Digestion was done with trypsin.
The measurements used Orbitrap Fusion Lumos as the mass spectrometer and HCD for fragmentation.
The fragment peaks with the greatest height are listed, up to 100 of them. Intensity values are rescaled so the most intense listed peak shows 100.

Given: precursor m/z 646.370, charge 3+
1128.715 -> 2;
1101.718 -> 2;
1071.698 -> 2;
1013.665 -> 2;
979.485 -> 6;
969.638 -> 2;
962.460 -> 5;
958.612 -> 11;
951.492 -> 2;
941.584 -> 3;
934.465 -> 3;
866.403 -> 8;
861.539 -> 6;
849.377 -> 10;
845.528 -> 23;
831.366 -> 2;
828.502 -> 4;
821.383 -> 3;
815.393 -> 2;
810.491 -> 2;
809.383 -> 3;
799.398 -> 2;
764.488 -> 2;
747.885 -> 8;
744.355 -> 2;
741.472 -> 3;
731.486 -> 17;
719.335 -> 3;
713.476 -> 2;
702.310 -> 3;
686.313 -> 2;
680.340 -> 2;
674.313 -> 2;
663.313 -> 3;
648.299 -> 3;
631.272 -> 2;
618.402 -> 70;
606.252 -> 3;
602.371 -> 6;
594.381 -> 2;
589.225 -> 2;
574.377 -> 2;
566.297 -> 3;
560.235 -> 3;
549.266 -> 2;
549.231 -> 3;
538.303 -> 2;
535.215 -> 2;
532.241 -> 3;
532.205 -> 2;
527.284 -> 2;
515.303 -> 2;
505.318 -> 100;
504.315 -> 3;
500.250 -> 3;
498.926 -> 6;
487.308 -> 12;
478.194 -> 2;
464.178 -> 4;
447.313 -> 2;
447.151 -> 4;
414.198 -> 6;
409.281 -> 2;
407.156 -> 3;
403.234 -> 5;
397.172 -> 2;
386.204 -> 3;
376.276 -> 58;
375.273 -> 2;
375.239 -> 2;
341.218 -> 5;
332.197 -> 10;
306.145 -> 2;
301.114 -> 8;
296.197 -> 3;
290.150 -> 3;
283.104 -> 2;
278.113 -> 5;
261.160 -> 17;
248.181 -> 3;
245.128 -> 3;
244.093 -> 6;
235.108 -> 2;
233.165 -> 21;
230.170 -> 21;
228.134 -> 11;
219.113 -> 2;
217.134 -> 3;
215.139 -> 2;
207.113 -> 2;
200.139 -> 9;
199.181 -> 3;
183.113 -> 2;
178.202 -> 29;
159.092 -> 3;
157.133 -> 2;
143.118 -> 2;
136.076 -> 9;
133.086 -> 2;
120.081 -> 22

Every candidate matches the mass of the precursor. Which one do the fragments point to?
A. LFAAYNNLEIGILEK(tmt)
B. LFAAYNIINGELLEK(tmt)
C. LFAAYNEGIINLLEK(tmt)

It's C: LFAAYNEGIINLLEK(tmt).

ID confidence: 99%
Annotated peaks: 376.276 y1, 505.318 y2, 618.402 y3, 731.486 y4, 845.528 y5, 958.612 y6, 1071.698 y7, 1128.715 y8, 261.160 b2, 332.197 b3, 403.234 b4, 566.297 b5, 680.340 b6, 809.383 b7, 866.403 b8, 979.485 b9, 487.308 y2-H2O, 713.476 y4-H2O, 828.502 y5-NH3, 941.584 y6-NH3, 663.313 b6-NH3, 849.377 b8-NH3, 962.460 b9-NH3, 233.165 a2, 375.239 a4, 538.303 a5, 951.492 a9, 200.139 IN-CO internal, 207.113 AY-CO internal, 219.113 FA internal, 228.134 IN internal, 235.108 AY internal, 244.093 NE internal, 278.113 YN internal, 283.104 NEG-H2O internal, 290.150 FAA internal, 301.114 NEG internal, 306.145 AAY internal, 341.218 IIN internal, 407.156 YNE internal, 414.198 NEGI internal, 464.178 YNEG internal, 478.194 AYNE internal, 120.081 F immonium, 136.076 Y immonium, 230.170 cleaved tag